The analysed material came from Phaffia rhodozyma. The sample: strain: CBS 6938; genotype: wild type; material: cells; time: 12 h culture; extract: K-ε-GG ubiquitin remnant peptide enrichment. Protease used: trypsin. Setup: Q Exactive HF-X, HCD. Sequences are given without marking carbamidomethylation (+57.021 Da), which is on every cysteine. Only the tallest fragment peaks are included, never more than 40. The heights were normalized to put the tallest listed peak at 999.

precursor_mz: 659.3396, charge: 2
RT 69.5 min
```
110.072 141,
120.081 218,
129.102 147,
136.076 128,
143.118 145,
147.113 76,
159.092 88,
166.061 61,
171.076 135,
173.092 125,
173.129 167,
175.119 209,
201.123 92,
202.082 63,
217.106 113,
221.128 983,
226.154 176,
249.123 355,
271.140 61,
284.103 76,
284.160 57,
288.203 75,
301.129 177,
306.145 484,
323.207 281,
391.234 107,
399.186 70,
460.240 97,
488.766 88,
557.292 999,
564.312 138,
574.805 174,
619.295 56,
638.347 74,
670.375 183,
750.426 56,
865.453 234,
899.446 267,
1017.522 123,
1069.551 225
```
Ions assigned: 460.240 y4; 557.292 y5 +P; 670.375 y6 +L; 899.446 y9 +GGD; 1069.551 y11 +GI; 249.123 b2 +TF; 306.145 b3 +G; 221.128 a2; 226.154 PK internal; 323.207 PPK internal; 120.081 immonium F
Best match: TFGIGGDLPPKTD, probability 99%
Mods: none
Elemental formula: C59H92N14O20
Monoisotopic mass: 1316.6612 Da
Error: +2.6 ppm
Cleavages seen: 6 of 12
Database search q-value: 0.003
Protein match: 60S ribosomal protein L8 (A0A0F7SPL4)
Protein positions: 35-47
Measured neutral mass: 1316.665 Da
Specificity: one end was not made by the enzyme
Stretches of unproven order: T1-F2, G5-D7, P10-D13